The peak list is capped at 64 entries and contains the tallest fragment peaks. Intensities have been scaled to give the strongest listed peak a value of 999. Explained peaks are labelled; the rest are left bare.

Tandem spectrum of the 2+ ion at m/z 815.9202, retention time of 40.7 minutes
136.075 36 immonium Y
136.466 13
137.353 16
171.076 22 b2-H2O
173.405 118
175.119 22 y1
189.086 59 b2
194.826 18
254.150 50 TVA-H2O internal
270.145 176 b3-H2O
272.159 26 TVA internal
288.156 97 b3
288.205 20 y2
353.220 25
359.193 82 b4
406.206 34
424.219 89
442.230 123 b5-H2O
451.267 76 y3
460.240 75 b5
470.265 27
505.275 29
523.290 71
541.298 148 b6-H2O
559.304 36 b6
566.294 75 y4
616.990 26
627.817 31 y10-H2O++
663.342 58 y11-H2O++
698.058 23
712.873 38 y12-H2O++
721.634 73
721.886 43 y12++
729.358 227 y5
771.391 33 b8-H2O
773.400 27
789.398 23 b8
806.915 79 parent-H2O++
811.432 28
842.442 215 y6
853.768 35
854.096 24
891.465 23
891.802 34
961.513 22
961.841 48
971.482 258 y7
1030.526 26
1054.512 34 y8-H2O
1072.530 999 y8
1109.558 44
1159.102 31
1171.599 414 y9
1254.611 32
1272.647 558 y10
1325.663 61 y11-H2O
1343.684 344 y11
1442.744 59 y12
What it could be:
* STVATVTEIYDYLR - secure, 99%
Theoretical neutral mass: 1629.8250 Da
Share of listed intensity explained: 83%
Bond coverage: 12 of 13
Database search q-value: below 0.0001
Protein: UvrABC system protein A (uvrA, A0A0D8FX64)
Species: Ferrimicrobium acidiphilum
Neutral mass: 1629.826 Da
Residues whose order the peaks leave open: S1-T2

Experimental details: The origin of the sample is Ferrimicrobium acidiphilum DSM 19497. The sample: strain: DSM 19497; material: cells. Proteins were proteolysed with trypsin. MS instrument: Orbitrap Fusion | fragmentation: HCD.